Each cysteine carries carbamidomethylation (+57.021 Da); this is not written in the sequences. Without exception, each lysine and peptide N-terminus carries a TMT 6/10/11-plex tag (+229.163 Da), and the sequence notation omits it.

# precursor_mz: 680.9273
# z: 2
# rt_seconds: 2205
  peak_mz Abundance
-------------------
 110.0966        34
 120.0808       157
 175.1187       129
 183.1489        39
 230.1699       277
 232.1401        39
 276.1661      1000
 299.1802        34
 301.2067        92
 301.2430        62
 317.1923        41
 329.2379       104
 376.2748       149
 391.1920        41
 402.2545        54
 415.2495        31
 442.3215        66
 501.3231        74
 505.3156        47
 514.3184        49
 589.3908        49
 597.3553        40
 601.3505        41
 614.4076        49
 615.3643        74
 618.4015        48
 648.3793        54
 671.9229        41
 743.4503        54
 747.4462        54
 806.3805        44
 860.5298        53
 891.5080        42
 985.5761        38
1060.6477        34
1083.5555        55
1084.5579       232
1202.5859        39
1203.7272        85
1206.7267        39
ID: ATVIELEK
Conf.: high, 99%
PTMs: only the fixed ones
Elemental formula: C56[13C]8H111N11[15N]2O18
Calculated monoisotopic mass: 1359.8379 Da
Precursor mass error: +1.6 ppm
Backbone bonds with an ion: 7 of 7
Source protein: Uncharacterized protein (DQK91_06495, A0A6P1ZLJ5)
Organism: Oceanidesulfovibrio marinus
Peptide ends: one end was not made by the enzyme
Stretches of unproven order: none
Explained peaks: [(230.1699, "tag ion"), (301.2067, "b1"), (376.2748, "y1"), (402.2545, "b2"), (501.3231, "b3"), (505.3156, "y2"), (614.4076, "b4"), (618.4015, "y3"), (671.9229, "precursor-H2O++"), (743.4503, "b5"), (747.4462, "y4"), (860.5298, "y5"), (985.5761, "b7"), (1060.6477, "y7")]

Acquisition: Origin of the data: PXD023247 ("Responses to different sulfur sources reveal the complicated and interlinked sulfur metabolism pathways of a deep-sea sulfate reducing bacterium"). The sample material stems from Oceanidesulfovibrio marinus. Conditions of this sample: run type: fraction series; strain: CS1; material: cells. Protein cleavage by trypsin. MS2 spectra: HCD, acquired on Q Exactive Plus.